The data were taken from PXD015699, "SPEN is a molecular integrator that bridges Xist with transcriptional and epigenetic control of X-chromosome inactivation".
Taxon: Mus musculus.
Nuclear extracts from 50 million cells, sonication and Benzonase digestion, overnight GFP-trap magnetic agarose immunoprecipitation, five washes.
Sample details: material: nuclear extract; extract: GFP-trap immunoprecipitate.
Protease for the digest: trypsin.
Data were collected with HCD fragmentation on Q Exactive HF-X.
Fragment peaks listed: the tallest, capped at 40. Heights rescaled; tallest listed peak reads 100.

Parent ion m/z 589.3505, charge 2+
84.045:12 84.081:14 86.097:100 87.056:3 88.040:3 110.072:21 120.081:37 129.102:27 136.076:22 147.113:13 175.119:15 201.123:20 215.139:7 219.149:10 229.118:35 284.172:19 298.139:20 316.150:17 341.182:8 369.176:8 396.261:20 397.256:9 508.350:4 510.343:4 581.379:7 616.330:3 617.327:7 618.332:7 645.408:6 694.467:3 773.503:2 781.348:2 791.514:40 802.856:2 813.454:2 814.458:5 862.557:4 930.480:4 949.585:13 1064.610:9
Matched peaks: imm. L/I (86.097), y7 (791.514), b2 (229.118), y1-H2O (129.102), imm. H (110.072), a2 (201.123), y7 2+ (396.261), b3-H2O (298.139), y2 (284.172), b3 (316.150), imm. K-NH3 (84.081), y9 (949.585), y1 (147.113), y10 (1064.610), y3 (397.256), b4-H2O (369.176), y5 (581.379), int PLALLH (645.408), int PLALL (508.350), y4 (510.343), y8 (862.557), imm. D (88.040), y6 (694.467)
Assignment: IDSAPLALLHK
Chance of being right: 99%
Mods: none
Molecular formula: C54H92N14O15
Monoisotopic mass: 1176.6867 Da
Matched intensity: 74%
Protein: Serine/threonine-protein kinase Chk1 (Chek1, O35280)
Taxon: Mus musculus
Residues whose order the peaks leave open: none